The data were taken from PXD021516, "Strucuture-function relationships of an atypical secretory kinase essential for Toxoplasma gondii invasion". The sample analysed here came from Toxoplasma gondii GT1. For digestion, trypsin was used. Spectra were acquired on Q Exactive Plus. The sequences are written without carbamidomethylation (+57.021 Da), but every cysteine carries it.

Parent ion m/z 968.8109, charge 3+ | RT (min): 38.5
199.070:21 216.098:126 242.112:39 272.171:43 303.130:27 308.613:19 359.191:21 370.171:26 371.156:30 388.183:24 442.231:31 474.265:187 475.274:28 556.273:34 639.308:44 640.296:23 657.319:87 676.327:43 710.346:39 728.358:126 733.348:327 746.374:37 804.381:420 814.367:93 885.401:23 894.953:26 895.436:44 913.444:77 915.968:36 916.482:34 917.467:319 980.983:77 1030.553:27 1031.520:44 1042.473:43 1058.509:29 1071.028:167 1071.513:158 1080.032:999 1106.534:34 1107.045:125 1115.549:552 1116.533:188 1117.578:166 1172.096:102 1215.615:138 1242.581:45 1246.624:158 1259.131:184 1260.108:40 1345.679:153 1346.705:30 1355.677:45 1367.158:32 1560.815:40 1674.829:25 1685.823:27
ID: TASQSSLAPTGDNNSKVESIIAGSDTTPR
Assignment confidence: secure
Other candidates: none close
Elemental formula: C118H198N36O49
Theoretical neutral mass: 2903.4108 Da
Assigned peaks: 1080.032 [y21²⁺]; 1115.549 [y22²⁺]; 804.381 [y8]; 733.348 [y7]; 917.467 [y9]; 1116.533 [b12]; 474.265 [y4]; 1259.131 [y25²⁺]; 1071.028 [y21-H2O²⁺]; 1117.578 [y11]; 1246.624 [y12]; 1071.513 [y21-NH3²⁺]; 1345.679 [y13]; 1215.615 [y24²⁺]; 728.358 [b8-H2O]; 216.098 [int SQ]; 1107.045 [y22-NH3²⁺]; 1172.096 [y23²⁺]; 657.319 [b7-H2O]; 980.983 [y19²⁺]; 1031.520 [y20²⁺]; 272.171 [y2]; 676.327 [y6]; 1560.815 [y15]; 242.112 [b3-H2O]; 746.374 [b8]; 1106.534 [b23-NH3²⁺]; 371.156 [b4-NH3]; 1030.553 [y10]; 303.130 [int SQS]; 370.171 [b4-H2O]; 894.953 [y17²⁺]; 388.183 [b4]; 359.191 [int SSLA]